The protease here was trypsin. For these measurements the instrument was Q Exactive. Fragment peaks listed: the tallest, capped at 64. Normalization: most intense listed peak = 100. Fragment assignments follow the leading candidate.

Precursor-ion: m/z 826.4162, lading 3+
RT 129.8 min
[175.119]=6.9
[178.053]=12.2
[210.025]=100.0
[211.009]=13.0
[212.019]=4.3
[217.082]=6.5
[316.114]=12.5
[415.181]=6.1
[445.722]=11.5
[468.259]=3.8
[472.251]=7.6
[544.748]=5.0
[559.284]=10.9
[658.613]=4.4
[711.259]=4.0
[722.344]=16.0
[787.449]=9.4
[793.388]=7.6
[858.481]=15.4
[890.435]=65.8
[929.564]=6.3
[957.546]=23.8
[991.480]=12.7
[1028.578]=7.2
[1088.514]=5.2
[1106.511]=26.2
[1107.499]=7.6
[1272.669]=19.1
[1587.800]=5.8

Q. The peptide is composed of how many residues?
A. A total of 22 residues.

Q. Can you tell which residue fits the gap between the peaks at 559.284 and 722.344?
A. That is a gap of 163.060, so it matches tyrosine (Y) (residue mass 163.063).

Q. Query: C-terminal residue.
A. The residue is arginine (R).

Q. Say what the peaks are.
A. [(175.119, "y(1)+"), (472.251, "y(4)+"), (559.284, "y(5)+"), (722.344, "y(6)+"), (793.388, "y(7)+"), (890.435, "y(8)+"), (445.722, "y(8)++"), (991.480, "y(9)+"), (1106.511, "y(10)+"), (787.449, "b(6)+"), (858.481, "b(7)+"), (957.546, "b(8)+"), (1028.578, "b(9)+"), (1272.669, "b(11)+"), (1587.800, "b(14)+"), (1088.514, "y(10)-H2O+"), (544.748, "y(10)-H2O++"), (217.082, "internal DT"), (316.114, "internal AED"), (415.181, "internal VAED")]

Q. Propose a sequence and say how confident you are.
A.
#1 IERFLQAVAEDVDTPAYSPAER (confidence 99%)